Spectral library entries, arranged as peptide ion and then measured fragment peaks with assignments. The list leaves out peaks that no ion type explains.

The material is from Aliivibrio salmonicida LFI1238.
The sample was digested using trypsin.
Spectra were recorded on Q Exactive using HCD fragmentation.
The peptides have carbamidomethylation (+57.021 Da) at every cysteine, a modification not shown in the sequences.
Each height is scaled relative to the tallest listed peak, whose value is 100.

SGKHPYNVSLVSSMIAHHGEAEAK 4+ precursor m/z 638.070
185.165; 14.5 int LV-28 | 186.124; 4.3 int GK | 187.107; 2.3 int VS | 200.139; 3.3 y2-18 | 201.123; 5.9 y2-17 | 213.160; 4.4 int LV |
218.150; 13.0 y2 | 329.181; 2.5 y3-18 | 375.166; 4.9 int PYN | 384.177; 2.6 b7-17^2 | 392.204; 7.5 b4-18 | 392.690; 4.4 b7^2 |
410.213; 2.7 b4 | 418.229; 3.9 y4 | 439.709; 2.5 y8^2 | 442.224; 5.5 b8^2 | 475.228; 4.0 y9^2 | 477.231; 3.0 b9-17^2 |
485.740; 5.6 b9^2 | 531.766; 100.0 y10^2 | 542.284; 4.4 b10^2 | 597.290; 4.7 y11^2 | 604.294; 9.2 y6 | 640.807; 4.9 y12^2 |
670.330; 2.7 b6 | 675.316; 2.6 y13-18^2 | 684.322; 19.1 y13^2 | 724.851; 2.3 y14-18^2 | 733.855; 10.0 y14^2 | 741.351; 11.5 y7 |
784.371; 5.7 b7 | 790.396; 4.6 y15^2 | 833.913; 5.8 y16^2 | 878.411; 7.3 y8 | 883.442; 5.0 b8 | 949.448; 9.9 y9 |
952.464; 3.2 b9-18 | 970.475; 4.2 b9 | 1062.527; 11.9 y10 | 1083.558; 3.3 b10 | 1367.637; 3.2 y13
ID confidence: almost certain